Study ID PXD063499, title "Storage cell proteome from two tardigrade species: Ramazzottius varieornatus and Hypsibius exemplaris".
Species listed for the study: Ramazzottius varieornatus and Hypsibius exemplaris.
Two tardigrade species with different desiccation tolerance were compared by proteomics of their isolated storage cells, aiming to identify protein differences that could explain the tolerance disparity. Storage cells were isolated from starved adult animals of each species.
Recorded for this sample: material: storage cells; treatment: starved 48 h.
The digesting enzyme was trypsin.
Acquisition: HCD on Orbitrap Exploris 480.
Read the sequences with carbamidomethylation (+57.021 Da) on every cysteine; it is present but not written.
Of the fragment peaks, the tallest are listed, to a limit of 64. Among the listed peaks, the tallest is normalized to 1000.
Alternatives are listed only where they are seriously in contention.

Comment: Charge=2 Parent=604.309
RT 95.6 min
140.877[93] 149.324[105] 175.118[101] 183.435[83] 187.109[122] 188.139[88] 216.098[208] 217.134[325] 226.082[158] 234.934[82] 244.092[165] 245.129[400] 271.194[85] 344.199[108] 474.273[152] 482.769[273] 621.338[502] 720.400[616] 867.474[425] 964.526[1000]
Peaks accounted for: y1+ +R = 175.118, y4+ +ELG = 474.273, y5+ +F = 621.338, y6+ +V = 720.400, y7+ +F = 867.474, y8+ +P = 964.526, y8++ = 482.769, b2+ +NE = 244.092, b2-H2O+ = 226.082, a2+ = 216.098, internal-PF-CO = 217.134, internal-PF = 245.129, internal-PFV = 344.199
What it could be:
- NEPFVFELGR 0.99
Formula: C56H82N14O16
Bonds covered: 6 of 9
Species: Ramazzottius varieornatus
Measured neutral mass: 1206.603 Da